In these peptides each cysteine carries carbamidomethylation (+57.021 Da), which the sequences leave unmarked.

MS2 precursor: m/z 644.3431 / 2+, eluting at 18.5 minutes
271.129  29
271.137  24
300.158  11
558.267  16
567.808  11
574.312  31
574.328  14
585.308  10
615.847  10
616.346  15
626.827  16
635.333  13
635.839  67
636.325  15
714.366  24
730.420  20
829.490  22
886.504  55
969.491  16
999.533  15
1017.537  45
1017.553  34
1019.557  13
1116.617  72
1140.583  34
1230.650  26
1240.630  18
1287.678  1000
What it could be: {"GNVMGVRPGTATK": "confident, 99%"}
Mods: none
Matched intensity: 87%
Bonds covered: 8 of 12
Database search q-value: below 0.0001
From protein: Aminoacyl-histidine dipeptidase (CCNA_03127, A0A0H3CE08)
Position in protein: 98-110
Species: Caulobacter vibrioides
Order not shown by the fragments: P8-T10, A11-K13
Labelled peaks: 271.137 is b3+, 558.267 is b6+, 574.312 is y6+, 615.847 is y12++, 616.346 is y12++ 13C, 635.333 is p-H2O++, 635.839 is p-NH3++, 714.366 is b7+, 730.420 is y7+, 829.490 is y8+, 886.504 is y9+, 969.491 is b10+, 999.533 is y10-H2O+, 1017.553 is y10+, 1116.617 is y11+, 1230.650 is y12+, 1287.678 is p+

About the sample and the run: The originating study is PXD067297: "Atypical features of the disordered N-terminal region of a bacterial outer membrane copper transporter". In terms of species, the sample is from Caulobacter vibrioides NA1000. Experimental condition: strain: NA1000; medium: PYE. For digestion, trypsin was used. The peptides were measured on timsTOF Pro.